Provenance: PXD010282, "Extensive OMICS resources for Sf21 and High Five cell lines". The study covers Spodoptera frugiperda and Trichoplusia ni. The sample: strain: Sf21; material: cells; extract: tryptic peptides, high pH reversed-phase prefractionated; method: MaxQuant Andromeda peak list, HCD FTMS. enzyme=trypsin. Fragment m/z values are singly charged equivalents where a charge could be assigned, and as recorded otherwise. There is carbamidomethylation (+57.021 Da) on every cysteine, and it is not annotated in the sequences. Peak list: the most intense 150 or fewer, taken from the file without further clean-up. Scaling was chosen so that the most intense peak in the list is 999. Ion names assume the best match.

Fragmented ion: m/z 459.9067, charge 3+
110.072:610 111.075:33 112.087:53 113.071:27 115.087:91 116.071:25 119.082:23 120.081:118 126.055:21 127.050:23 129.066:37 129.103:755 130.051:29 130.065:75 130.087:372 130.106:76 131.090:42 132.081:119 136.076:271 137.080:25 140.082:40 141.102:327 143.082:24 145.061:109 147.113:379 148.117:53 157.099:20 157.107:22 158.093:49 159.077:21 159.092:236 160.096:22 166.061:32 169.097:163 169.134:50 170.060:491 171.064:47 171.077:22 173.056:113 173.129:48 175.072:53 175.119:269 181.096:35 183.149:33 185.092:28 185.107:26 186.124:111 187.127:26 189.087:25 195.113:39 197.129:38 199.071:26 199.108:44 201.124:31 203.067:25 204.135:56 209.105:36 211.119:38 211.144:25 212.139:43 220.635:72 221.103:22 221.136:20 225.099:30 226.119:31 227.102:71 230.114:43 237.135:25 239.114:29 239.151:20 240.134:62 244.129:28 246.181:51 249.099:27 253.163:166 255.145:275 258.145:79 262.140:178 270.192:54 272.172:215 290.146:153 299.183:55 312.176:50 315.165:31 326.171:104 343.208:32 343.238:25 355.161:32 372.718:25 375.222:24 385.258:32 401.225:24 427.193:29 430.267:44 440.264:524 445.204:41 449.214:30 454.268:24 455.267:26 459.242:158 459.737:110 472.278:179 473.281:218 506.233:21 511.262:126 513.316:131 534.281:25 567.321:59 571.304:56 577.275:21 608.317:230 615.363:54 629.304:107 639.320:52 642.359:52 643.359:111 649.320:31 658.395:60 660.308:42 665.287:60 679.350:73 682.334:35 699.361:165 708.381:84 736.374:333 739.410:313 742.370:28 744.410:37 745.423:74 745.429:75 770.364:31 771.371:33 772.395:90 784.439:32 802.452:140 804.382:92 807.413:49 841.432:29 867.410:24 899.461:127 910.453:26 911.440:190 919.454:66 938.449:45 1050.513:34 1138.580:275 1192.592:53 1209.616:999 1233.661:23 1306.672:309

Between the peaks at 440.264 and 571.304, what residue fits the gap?
The gap equals 131.040 and corresponds to methionine (M), which has a residue mass of 131.040.

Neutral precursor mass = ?
1376.698 Da, the result of (m/z minus 1.00728) times 3.

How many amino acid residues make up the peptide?
13 residues long.

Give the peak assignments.
mz,ion
175.12,y1
272.17,y2
343.21,y3
440.26,y4
220.64,y4++
571.30,y5
699.36,y6
911.44,y8
1138.58,y10
1209.62,y11
1306.67,y12
169.10,b2
240.13,b3
679.35,b7
807.41,b8
938.45,b9
157.11,y1-H2O
158.09,y1-NH3
255.15,y2-NH3
682.33,y6-NH3
1050.51,y9-NH3
1192.59,y11-NH3
141.10,a2
212.14,a3
910.45,a9
299.18,internal-AAR
608.32,internal-PAARPD
112.09,imm. R-NH3
221.14,y4++ 13C

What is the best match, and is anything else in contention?
APAARPDQMPAPR 99%

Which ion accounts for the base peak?
The peak at m/z 1209.616 is assigned to y11, which represents the last 11 residues (AARPDQMPAPR), charge 1+.

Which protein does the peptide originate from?
SFRICE_021841 (SFRICE_021841, A0A2H1W0Y8, Spodoptera frugiperda), residues 399 to 411 (other genes whose proteins hold it: 1).

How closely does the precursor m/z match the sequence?
The mass error is 0.0 ppm, as the calculated m/z is 459.9067.

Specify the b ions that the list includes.
b2, b3, b7, b8 and b9.